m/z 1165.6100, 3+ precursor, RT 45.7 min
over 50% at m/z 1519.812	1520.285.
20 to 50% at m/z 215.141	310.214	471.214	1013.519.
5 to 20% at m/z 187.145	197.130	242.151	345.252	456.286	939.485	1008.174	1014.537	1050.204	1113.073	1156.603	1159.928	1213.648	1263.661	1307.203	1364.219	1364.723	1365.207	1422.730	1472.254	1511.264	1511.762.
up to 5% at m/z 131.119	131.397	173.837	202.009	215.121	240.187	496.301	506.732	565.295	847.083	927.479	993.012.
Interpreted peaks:
939.485: y9
1113.073: y21²⁺
1156.603: y22²⁺ +S
1263.661: y24²⁺ +TI
1364.723: y26²⁺ +N[+0.9840]S
1520.285: y29²⁺ +PVD
215.141: b2 +LT
456.286: b4 +LQ
1307.203: b25²⁺
1511.264: y29-H2O²⁺
1511.762: y29-NH3²⁺
197.130: b2-H2O
310.214: b3-H2O
1013.519: b19-NH3²⁺
1364.219: b26-NH3²⁺
187.145: a2
1159.928: precursor-NH3³⁺
242.151: int. LQ
Top candidate: LTLQPVDN[+0.9840]STISLQMGTNKVASQKGMSVYGLGR 0.25; or LTLQPVDNSTISLQMGTN[+0.9840]KVASQKGMSVYGLGR 0.20; or LTLQPVDNSTISLQMGTNKVASQ[+0.9840]KGMSVYGLGR 0.15
Precursor neutral mass: 3493.808 Da

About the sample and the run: Taxon: Homo sapiens. The sample was digested using trypsin. Fragmentation | HCD.